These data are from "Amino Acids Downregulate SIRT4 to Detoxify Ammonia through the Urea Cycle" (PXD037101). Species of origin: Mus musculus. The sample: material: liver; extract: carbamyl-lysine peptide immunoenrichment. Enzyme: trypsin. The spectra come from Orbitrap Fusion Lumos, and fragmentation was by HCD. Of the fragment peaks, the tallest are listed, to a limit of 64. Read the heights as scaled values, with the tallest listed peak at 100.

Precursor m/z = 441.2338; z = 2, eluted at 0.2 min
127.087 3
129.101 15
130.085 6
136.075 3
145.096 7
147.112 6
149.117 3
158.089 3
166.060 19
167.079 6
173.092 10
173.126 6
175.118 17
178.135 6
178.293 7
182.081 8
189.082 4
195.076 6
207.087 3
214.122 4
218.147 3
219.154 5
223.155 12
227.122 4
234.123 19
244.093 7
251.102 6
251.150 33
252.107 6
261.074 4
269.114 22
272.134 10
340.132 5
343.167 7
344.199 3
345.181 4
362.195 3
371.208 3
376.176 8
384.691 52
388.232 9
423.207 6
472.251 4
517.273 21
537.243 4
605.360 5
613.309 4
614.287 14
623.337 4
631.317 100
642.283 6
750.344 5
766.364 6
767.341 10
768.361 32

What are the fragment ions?
y1	175.118
a2	223.155
NE internal	244.093
b2	251.150
HN internal	252.107
y2-17	272.134
y3-17	371.208
y6-17^2+	376.176
y6^2+	384.691
y3	388.232
y4	517.273
y5-18	613.309
y5-17	614.287
y5	631.317

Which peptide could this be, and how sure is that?
LHNEVNR
Probability: 0.99

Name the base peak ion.
The ion y5 accounts for m/z 631.317: the last 5 residues (NEVNR), charge 1+.